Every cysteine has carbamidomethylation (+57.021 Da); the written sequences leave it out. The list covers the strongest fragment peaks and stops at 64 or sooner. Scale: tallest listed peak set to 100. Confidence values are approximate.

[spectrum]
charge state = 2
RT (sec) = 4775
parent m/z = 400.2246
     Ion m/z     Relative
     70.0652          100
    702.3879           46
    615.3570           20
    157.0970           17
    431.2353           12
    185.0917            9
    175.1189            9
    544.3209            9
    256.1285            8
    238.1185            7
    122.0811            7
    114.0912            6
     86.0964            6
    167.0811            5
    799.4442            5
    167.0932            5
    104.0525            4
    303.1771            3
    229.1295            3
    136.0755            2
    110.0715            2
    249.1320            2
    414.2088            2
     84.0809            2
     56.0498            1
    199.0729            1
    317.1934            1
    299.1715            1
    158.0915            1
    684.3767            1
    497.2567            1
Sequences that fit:
* PSAINAAR [near certain]
Modifications: none
Molecular formula: C33H58N12O11
Monoisotopic mass: 798.4348 Da
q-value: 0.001
Measured neutral mass: 798.435 Da
Specificity: one end was not made by the enzyme
Residues whose order the peaks leave open: none
Marked peaks:
m/z 175.1189: y1
m/z 317.1934: y3
m/z 431.2353: y4
m/z 544.3209: y5
m/z 615.3570: y6
m/z 702.3879: y7
m/z 185.0917: b2
m/z 256.1285: b3
m/z 158.0915: y1-NH3
m/z 229.1295: y2-NH3
m/z 414.2088: y4-NH3
m/z 684.3767: y7-H2O
m/z 167.0811: b2-H2O
m/z 238.1185: b3-H2O
m/z 157.0970: a2
m/z 799.4442: prec
m/z 299.1715: internal AIN
m/z 70.0652: imm(P)
m/z 86.0964: imm(L/I)

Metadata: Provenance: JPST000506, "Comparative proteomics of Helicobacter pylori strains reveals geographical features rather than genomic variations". Recorded for this sample: organism: Helicobacter pylori. Digestion of the proteins employed trypsin.